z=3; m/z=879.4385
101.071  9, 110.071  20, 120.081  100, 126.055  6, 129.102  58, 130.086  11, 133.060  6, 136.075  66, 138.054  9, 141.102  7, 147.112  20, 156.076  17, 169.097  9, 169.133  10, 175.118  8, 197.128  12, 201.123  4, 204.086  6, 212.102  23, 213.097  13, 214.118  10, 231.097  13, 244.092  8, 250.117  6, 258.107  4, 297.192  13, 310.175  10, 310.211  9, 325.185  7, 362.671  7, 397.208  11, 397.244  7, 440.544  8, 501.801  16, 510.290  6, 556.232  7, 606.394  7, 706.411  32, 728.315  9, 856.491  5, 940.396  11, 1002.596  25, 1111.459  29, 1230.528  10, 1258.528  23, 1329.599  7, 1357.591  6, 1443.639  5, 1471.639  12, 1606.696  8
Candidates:
1. C(+39.99)PFPSRPDNGFVNYPAKPVLSYK (65%)
2. another sequence or form (35%)
What each peak is:
ion	m/z
imm. F	120.081
imm. Y	136.075
y1-H2O	129.102
y6	706.411
b10	1111.459
y9	1002.596
b11	1258.528
y1	147.112
y9^2	501.801
internal PAK	297.192
b13	1471.639
internal PV	197.128
y1-NH3	130.086
y3	397.208
b8	940.396
internal PV-CO	169.133
internal VN	214.118
a11	1230.528
y2	310.175
internal PVL	310.211
internal PA	169.097
b6	728.315
internal PVLS	397.244
internal PAKPVL	606.394
internal PA-CO	141.102
a12	1329.599
b10^2	556.232
b12	1357.591
y4	510.290
a13	1443.639
internal LS	201.123

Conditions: The sample originates from Rattus norvegicus. Experimental condition: method: nanoLC-MS/MS, data-dependent acquisition, label-free. The protease here was trypsin.